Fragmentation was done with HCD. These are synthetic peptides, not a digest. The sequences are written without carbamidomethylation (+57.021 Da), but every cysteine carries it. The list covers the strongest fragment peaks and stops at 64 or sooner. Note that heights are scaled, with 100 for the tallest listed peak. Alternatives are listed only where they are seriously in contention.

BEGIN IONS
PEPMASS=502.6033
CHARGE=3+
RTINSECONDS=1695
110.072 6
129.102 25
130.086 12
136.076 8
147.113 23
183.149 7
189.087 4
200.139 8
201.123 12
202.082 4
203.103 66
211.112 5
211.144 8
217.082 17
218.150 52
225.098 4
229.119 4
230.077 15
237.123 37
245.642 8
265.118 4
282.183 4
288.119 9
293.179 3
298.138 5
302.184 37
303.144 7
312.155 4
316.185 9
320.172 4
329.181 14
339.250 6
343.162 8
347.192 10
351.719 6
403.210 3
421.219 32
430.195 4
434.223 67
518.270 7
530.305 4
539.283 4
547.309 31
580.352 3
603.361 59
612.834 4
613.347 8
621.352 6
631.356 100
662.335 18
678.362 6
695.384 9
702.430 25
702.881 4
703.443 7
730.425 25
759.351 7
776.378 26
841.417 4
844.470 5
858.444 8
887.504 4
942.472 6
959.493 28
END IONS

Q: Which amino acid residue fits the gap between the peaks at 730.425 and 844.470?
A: The spacing comes out at 114.045. That corresponds to asparagine (N), residue mass 114.043.

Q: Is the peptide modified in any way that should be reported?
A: None.

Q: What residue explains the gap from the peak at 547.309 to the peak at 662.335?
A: The interval measures 115.026 and matches aspartate (D), residue mass 115.027.

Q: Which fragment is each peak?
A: 129.102 is y1-H2O | 130.086 is y1-NH3 | 136.076 is Imm-Y | 147.113 is y1 | 183.149 is int(PL-CO) | 189.087 is int(SE-CO) | 200.139 is y2-H2O | 201.123 is y2-NH3 | 202.082 is int(ND-CO) | 211.112 is b3^2 | 211.144 is int(PL) | 217.082 is int(SE) | 218.150 is y2 | 229.119 is int(DI) | 230.077 is int(ND) | 237.123 is a2 | 265.118 is b2 | 288.119 is int(SEA) | 316.185 is b5^2 | 320.172 is int(YR) | 329.181 is y3-H2O | 343.162 is int(NDI) | 347.192 is y3 | 403.210 is b3-H2O | 421.219 is b3 | 430.195 is int(NDIS) | 434.223 is y4 | 518.270 is b4 | 530.305 is int(YRPL) | 539.283 is int(PLVND) | 547.309 is y5 | 603.361 is a5 | 612.834 is y11-NH3^2 | 613.347 is b5-H2O | 621.352 is y11^2 | 631.356 is b5 | 662.335 is y6 | 702.430 is a6 | 702.881 is y12^2 | 730.425 is b6 | 759.351 is y7-NH3 | 776.378 is y7 | 844.470 is b7 | 942.472 is b8-NH3 | 959.493 is b8

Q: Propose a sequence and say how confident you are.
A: TYRPLVNDISEAK (secure)

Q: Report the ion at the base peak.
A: Identity of m/z 631.356: b5 - the first 5 residues (TYRPL), charge 1+.

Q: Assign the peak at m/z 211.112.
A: m/z 211.112 is due to b3^2, that is, the first 3 residues (TYR), charge 2+.